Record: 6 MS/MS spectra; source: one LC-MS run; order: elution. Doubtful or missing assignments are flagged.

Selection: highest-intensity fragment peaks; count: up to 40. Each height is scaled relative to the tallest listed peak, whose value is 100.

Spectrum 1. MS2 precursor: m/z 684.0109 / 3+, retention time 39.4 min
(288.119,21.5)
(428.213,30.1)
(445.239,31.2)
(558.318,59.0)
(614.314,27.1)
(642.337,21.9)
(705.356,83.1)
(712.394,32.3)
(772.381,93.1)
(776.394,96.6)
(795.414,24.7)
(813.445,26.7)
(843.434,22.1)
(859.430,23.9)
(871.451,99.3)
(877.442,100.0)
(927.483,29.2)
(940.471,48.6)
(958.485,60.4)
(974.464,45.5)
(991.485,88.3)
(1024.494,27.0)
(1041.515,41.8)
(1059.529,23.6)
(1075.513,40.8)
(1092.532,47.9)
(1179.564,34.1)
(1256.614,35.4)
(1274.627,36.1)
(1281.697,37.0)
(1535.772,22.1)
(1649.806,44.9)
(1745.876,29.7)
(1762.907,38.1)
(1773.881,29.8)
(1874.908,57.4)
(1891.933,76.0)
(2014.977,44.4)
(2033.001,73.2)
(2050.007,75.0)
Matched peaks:
- 445.239: y4
- 558.318: y5
- 705.356: y6
- 776.394: y7
- 877.442: y8
- 991.485: y9
- 1092.532: y10
- 1179.564: y11
- 1535.772: y14
- 1649.806: y15
- 1762.907: y16
- 1891.933: y17
- 288.119: b3
- 772.381: b7
- 871.451: b8
- 958.485: b9
- 1059.529: b10
- 1274.627: b12
- 428.213: y4-17
- 712.394: y7-64
- 813.445: y8-64
- 859.430: y8-18
- 927.483: y9-64
- 974.464: y9-17
- 1075.513: y10-17
- 1745.876: y16-17
- 1874.908: y17-17
- 940.471: b9-18
- 1041.515: b10-18
- 1256.614: b12-18
- 2050.007: precursor
Likeliest peptide: SAELNKEVSTNTAM[+15.9949]IQT[-18.0106]SK [0.50] or SAELNKEVSTNTAM[+15.9949]IQTS[-18.0106]K [0.35]
Protein match: Keratin, type I cytoskeletal 13 (KRT13, P13646)
Protein's organism: Homo sapiens

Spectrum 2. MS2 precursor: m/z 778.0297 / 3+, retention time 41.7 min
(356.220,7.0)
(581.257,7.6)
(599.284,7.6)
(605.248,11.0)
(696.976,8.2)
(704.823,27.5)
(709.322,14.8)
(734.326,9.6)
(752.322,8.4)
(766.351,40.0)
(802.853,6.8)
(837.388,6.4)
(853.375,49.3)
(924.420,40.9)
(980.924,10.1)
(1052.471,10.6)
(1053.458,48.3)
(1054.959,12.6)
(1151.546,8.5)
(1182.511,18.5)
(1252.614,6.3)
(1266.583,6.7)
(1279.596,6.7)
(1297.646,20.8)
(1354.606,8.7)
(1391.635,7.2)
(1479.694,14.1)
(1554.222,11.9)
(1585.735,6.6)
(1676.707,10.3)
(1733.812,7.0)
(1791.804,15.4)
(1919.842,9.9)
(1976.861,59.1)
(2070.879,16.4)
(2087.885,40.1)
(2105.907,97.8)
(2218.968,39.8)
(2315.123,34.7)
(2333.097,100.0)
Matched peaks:
- 581.257: y5
- 709.322: y6
- 766.351: y7
- 853.375: y8
- 924.420: y9
- 1052.471: y10
- 1354.606: y13
- 1919.842: y18
- 1976.861: y19
- 2105.907: y20
- 1053.458: y20(2+)
- 2218.968: y21
- 356.220: b3
- 1479.694: b14
- 2087.885: y20-18
- 1391.635: b13-17
- 1733.812: b17-18
Likeliest peptide: LLEGEDAHLSSQQASGQS[-18.0106]YSSR [0.30] or LLEGEDAHLSSQQASGQSYS[-18.0106]SR [0.30] or LLEGEDAHLSSQQASGQSYSS[-18.0106]R [0.30]
Protein match: Keratin, type I cytoskeletal 16 (KRT16, P08779)
Protein's organism: Homo sapiens

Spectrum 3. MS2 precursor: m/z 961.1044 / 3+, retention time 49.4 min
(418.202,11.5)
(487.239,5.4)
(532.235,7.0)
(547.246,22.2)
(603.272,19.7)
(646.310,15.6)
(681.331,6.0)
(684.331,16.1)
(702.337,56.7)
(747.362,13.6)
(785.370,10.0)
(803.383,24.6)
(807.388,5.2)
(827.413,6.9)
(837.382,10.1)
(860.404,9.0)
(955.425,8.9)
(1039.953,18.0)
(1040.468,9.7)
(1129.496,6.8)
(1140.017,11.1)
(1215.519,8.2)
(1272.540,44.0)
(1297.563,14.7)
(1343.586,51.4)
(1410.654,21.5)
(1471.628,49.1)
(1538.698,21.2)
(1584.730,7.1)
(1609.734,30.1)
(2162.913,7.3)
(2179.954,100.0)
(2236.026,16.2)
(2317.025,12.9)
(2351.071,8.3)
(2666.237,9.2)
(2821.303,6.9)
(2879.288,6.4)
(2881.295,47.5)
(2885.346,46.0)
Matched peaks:
- 418.202: y3
- 547.246: y4
- 646.310: y5
- 747.362: y6
- 1039.953: y19(2+)
- 2179.954: y20
- 1140.017: y21(2+)
- 2666.237: y25
- 532.235: b5
- 603.272: b6
- 702.337: b7
- 803.383: b8
- 860.404: b9
- 2236.026: b22
- 684.331: b7-18
- 785.370: b8-18
- 2317.025: b23-18
- 955.425: precursor-17(3+)
Likeliest peptide: SQTSQAVTGGHTQIQAGSHT[+27.9949]ETVEQDR [0.15] or SQTSQAVTGGHT[+27.9949]QIQAGSHTETVEQDR [0.10] or SQTSQAVTGGHTQIQAGS[+27.9949]HTETVEQDR [0.10]

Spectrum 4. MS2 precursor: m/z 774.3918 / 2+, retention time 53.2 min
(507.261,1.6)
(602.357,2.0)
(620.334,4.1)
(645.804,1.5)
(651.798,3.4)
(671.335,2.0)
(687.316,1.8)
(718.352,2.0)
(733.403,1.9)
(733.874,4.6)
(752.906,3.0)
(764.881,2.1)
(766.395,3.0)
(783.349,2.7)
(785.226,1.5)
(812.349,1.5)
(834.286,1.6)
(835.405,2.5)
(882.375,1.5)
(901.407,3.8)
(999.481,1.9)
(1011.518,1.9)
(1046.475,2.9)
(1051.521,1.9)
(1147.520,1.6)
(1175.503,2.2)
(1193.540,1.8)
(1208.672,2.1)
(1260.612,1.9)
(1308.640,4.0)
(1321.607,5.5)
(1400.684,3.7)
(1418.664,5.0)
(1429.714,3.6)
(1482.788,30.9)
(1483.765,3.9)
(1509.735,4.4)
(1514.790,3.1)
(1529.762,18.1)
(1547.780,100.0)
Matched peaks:
- 507.261: y4
- 901.407: y7
- 1321.607: y10
- 651.798: b10(2+)
- 1175.503: y9-18
- 1547.780: precursor
Likeliest peptide: LLKEYQELM[+15.9949]NVK + an aluminium ion in place of three protons (+23.958 Da) (site open) [0.40]

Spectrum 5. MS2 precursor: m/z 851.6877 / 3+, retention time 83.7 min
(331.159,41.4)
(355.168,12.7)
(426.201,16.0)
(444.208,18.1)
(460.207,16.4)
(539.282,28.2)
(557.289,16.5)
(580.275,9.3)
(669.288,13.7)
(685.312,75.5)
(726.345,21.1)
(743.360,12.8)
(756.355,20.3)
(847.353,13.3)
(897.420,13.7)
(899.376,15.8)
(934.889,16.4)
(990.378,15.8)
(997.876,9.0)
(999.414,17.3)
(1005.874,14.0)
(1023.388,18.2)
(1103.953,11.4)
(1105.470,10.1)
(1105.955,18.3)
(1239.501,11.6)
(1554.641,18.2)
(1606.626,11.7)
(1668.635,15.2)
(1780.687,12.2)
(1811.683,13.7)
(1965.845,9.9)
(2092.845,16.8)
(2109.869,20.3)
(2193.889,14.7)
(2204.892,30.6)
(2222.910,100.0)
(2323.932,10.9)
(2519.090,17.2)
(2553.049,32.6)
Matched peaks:
- 331.159: y3
- 460.207: y4
- 685.312: y6
- 756.355: y7
- 2109.869: y20
- 444.208: b4
- 557.289: b5
- 743.360: b6
- 1239.501: b11
- 1554.641: b14
- 2222.910: b21
- 2092.845: y20-17
- 2193.889: y21-17
- 426.201: b4-18
- 539.282: b5-18
- 726.345: b6-17
- 1780.687: b17-17
- 2204.892: b21-18
- 2553.049: precursor
- 580.275: int PQEPQ
Likeliest peptide: DNLTLWTADNAGEEGGEAPQEPQS and an aluminium ion in place of three protons (+23.958 Da), position not fixed by the fragments [0.40]

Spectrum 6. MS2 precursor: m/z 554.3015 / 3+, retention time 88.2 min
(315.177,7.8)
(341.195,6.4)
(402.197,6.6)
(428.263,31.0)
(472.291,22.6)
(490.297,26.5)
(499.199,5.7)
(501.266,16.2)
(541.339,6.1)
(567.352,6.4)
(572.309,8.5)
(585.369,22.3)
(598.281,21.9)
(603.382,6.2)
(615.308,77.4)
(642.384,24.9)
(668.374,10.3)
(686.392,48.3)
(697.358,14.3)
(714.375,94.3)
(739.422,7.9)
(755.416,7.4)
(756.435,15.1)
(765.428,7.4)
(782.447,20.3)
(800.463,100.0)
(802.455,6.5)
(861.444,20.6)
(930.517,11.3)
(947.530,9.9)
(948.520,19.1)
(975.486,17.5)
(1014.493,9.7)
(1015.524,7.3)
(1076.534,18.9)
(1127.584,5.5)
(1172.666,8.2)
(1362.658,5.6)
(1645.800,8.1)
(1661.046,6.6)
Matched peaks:
- 472.291: y4
- 585.369: y5
- 800.463: y7
- 947.530: y8
- 402.197: b4
- 501.266: b5
- 615.308: b6
- 714.375: b7
- 861.444: b8
- 975.486: b9
- 1076.534: b10
- 341.195: y3-18
- 782.447: y7-18
- 572.309: y10-17(2+)
- 598.281: b6-17
Likeliest peptide: KGTDVNVFNTILTT[-18.0106]R [0.40] or KGTDVNVFNTILT[-18.0106]TR [0.40]

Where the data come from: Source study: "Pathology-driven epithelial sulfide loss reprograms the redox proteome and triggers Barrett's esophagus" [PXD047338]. The sample was prepared from Homo sapiens. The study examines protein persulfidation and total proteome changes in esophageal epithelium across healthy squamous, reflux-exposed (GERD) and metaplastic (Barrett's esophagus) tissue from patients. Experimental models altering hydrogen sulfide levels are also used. Recorded for this sample: material: esophageal biopsy. Proteins were proteolysed with trypsin. Spectra from timsTOF Pro 2.